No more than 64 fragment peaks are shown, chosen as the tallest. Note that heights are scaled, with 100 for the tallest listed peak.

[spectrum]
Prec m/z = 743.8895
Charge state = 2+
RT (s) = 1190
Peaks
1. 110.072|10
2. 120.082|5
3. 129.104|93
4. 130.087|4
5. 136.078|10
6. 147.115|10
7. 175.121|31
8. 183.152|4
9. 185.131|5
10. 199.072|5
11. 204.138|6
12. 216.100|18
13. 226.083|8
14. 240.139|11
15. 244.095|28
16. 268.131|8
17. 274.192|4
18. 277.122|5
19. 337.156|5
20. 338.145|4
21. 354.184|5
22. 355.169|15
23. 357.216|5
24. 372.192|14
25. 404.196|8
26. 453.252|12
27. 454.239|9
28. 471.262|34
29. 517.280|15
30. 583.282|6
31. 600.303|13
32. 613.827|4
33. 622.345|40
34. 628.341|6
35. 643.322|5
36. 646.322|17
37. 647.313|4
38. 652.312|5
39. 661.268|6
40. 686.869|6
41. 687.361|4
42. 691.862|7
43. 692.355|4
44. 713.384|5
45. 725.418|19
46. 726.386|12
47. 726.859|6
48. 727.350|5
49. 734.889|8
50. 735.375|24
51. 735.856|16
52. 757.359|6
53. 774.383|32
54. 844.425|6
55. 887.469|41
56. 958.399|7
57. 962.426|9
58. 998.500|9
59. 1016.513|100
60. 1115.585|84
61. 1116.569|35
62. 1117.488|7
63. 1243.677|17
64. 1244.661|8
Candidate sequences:
1) NEKVELQELNDR (confidence 99%)
Modified residues: none
Calculated monoisotopic mass: 1485.7423 Da
Precursor error: +14.9 ppm
Matched intensity: 63%
Backbone bonds with an ion: 10 of 11
Observed mass: 1485.764 Da
Peptide ends: one end was not made by the enzyme
Residues whose order the peaks leave open: N10-D11
Peak identities: 175.121 (y1), 216.100 (a2), 226.083 (b2-H2O), 244.095 (b2), 354.184 (b3-H2O), 355.169 (b3-NH3), 357.216 (internal EKV), 372.192 (b3), 404.196 (y3), 453.252 (b4-H2O), 454.239 (b4-NH3), 471.262 (b4), 517.280 (y4), 583.282 (b5-NH3), 600.303 (b5), 613.827 (y10-NH3^2), 622.345 (y10^2), 646.322 (y5), 686.869 (y11^2), 734.889 (parent-H2O^2), 735.375 (parent-NH3^2), 757.359 (y6-NH3), 774.383 (y6), 887.469 (y7), 998.500 (y8-H2O), 1016.513 (y8), 1115.585 (y9), 1243.677 (y10)

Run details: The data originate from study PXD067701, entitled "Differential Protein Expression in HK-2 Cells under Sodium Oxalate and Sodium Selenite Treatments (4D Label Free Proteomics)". In terms of species, the sample is from Homo sapiens. Experimental condition: strain: HK-2; material: cells; treatment: sodium oxalate. Protease for the digest: trypsin. Run on Q Exactive, fragmented with HCD.